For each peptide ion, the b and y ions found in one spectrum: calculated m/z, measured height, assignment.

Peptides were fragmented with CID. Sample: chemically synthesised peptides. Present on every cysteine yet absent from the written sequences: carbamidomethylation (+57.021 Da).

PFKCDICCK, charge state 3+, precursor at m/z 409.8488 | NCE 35
147.113 10 y1
234.091 10 y3++
245.128 50 b2
267.131 20 b4++
290.633 40 y4++
307.143 60 y2
324.644 500 b5++
373.223 40 b3
381.186 180 b6++
428.162 30 y6++
461.202 20 b7++
467.174 509 y3
492.209 330 y7++
533.254 30 b4
541.217 20 b8++
565.743 999 y8++
580.258 290 y4
648.281 90 b5
695.285 50 y5
761.365 20 b6
855.316 100 y6

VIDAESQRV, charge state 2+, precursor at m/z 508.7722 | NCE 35
213.160 190 b2
274.187 40 y2
328.187 120 b3
345.182 10 y6++
399.224 80 b4
402.246 90 y3
450.233 390 b8++
459.238 60 y8++
489.278 270 y4
528.266 80 b5
615.298 30 b6
618.321 200 y5
689.358 170 y6
743.357 40 b7
804.385 999 y7
899.458 30 b8
917.469 20 y8

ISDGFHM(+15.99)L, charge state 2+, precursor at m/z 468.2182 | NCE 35
201.123 290 b2
279.137 30 y2
282.136 20 y4++
316.150 80 b3
368.160 120 y6++
373.172 40 b4
402.671 360 b7++
411.676 250 y7++
416.196 150 y3
520.240 50 b5
563.265 90 y4
620.286 240 y5
657.299 40 b6
735.313 999 y6
804.334 110 b7
822.345 360 y7

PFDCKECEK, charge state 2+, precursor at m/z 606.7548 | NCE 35
245.128 190 b2
276.155 30 y2
283.118 10 y4++
360.155 370 b3
389.165 80 b6++
427.181 140 y6++
436.186 280 y3
469.181 40 b7++
484.694 280 y7++
520.186 190 b4
533.702 130 b8++
558.228 999 y8++
565.229 589 y4
648.281 180 b5
693.324 150 y5
777.324 140 b6
853.354 579 y6
937.354 130 b7
968.381 969 y7
1066.397 320 b8
1115.450 170 y8

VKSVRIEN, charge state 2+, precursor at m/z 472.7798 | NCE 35
228.171 180 b2
315.203 30 b3
375.187 20 y3
406.753 150 b7++
414.271 60 b4
423.246 230 y7++
531.289 40 y4
570.372 20 b5
630.357 80 y5
683.456 20 b6
717.389 999 y6
812.499 40 b7

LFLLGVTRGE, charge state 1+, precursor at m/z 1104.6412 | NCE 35
361.183 30 y3
374.244 80 b3
462.231 50 y4
487.328 30 b4
544.349 50 b5
561.299 20 y5
618.321 110 y6
643.418 110 b6
731.405 90 y7
744.465 30 b7
844.489 130 y8
900.567 999 b8
957.588 370 b9
991.557 50 y9

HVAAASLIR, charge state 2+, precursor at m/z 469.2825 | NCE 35
237.135 340 b2
308.172 20 b3
379.209 30 b4
450.246 20 b5
488.319 30 y4
559.356 50 y5
630.393 120 y6
701.430 999 y7
763.446 20 b8
800.499 130 y8